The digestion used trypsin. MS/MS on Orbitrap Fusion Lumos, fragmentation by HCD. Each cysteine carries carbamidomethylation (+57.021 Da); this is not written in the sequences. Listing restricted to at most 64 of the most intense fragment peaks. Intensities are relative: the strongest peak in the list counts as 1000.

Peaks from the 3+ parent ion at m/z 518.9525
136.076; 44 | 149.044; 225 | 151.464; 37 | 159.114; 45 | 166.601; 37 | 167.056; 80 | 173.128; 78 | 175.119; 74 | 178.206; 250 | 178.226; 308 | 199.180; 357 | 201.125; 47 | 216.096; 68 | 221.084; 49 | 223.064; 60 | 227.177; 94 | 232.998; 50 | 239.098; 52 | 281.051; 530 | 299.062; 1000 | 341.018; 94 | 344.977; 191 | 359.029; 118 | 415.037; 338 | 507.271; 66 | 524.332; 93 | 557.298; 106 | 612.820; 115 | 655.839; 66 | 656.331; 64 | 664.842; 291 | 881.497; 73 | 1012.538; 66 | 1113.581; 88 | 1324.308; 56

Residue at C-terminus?
Arginine, R.

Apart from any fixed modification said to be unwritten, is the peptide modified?
Yes - a diglycine remnant of ubiquitin on K7.

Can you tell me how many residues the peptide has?
Length: 12 residues.

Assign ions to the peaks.
175.119 → y1 +R
524.332 → y4 +HLV
881.497 → y6 +K[GG]D
1012.538 → y7 +M
1113.581 → y8 +T
557.298 → y8^2
664.842 → y10^2 +SQ
227.177 → b2 +LL
655.839 → y10-H2O^2
199.180 → a2

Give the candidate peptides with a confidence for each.
LLSQTMK[GG]DHLVR, 0.99

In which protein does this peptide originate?
Lipopolysaccharide-responsive and beige-like anchor protein (LRBA, P50851), residues 1883 to 1894.

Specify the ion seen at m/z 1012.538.
m/z: 1012.538 | Ion: y7 | Description: the last 7 residues (MKDHLVR), charge 1+